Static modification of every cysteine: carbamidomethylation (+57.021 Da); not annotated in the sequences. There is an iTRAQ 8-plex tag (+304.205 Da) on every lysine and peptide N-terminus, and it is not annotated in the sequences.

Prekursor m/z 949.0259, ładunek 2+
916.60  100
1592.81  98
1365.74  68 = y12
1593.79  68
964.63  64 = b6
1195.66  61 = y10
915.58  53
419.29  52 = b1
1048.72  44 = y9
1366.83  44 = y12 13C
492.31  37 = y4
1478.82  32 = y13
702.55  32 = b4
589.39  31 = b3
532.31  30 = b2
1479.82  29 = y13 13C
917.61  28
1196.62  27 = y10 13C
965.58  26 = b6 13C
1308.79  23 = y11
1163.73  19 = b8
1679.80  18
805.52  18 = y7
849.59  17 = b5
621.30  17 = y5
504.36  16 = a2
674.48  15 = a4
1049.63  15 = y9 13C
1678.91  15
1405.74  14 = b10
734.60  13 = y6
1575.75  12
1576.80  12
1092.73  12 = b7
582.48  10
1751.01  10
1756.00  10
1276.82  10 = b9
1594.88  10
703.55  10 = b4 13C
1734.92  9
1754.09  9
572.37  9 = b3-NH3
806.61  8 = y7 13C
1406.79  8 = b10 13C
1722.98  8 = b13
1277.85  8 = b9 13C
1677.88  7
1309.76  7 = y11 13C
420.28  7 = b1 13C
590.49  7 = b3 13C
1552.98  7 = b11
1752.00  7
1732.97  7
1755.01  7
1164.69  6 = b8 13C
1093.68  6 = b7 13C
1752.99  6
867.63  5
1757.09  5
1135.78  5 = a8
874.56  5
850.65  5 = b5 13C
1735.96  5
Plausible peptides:
1. NLGLFDQALEFLGR (almost certain)
Modifications: only the fixed ones; Calculated monoisotopic mass: 1896.0412 Da; Precursor mass error: -2.1 ppm; Share of listed intensity explained: 63%; Cleavages seen: 12 of 13; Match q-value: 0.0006; Neutral mass: 1896.037 Da

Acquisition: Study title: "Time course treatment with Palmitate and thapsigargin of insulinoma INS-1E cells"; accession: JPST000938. Taxon: Rattus rattus. The sample: material: INS-1E insulinoma cells; strain: INS-1E. The peptides result from digestion with trypsin. MS2 spectra: CID, acquired on LTQ Orbitrap Velos. Expect fragment mass errors of up to 0.5 m/z.